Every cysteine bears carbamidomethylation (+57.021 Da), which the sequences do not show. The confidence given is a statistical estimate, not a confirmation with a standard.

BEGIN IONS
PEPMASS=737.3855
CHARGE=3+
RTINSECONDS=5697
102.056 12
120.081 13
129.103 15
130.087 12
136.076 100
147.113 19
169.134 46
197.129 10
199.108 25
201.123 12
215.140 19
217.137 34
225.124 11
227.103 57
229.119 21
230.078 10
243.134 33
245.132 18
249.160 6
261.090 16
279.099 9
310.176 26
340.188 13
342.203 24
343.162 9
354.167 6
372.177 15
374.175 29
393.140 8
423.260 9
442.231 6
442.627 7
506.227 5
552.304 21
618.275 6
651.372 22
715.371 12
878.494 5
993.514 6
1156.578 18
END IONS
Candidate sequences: {"LMELEVPEIYDNIVELYK": "99%"}
PTMs: none
Elemental formula: C102H160N20O32S
Calculated monoisotopic mass: 2209.1228 Da
Mass error: +5.4 ppm
Explained intensity: 96%
Order not fixed by the main ion series: L1-M2, L4-V6, P7-I9, N12-I13
Assignments:
y1 147.113
y2 310.176
y3 423.260
y4 552.304
y5 651.372
y7 878.494
y8 993.514
y9 1156.578
b2 245.132
b3 374.175
b6 715.371
y1-H2O 129.103
y1-NH3 130.087
a2 217.137
VP-CO internal 169.134
VP internal 197.129
PE-CO internal 199.108
EV-CO internal 201.123
EL-CO internal 215.140
EL-H2O internal 225.124
PE internal 227.103
EV internal 229.119
DN internal 230.078
EL internal 243.134
ME internal 261.090
YD internal 279.099
PEI internal 340.188
LEV internal 342.203
DNI internal 343.162
ELE-H2O internal 354.167
ELE internal 372.177
YDN internal 393.140
DNIV internal 442.231
IYDN internal 506.227
PEIYD internal 618.275
imm(E) 102.056
imm(Y) 136.076

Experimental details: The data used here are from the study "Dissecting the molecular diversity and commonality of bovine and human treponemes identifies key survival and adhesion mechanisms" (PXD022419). Sample details: organism: Treponema sp. T19; material: cell pellet. Proteins were digested with trypsin. Source instrument: Q Exactive.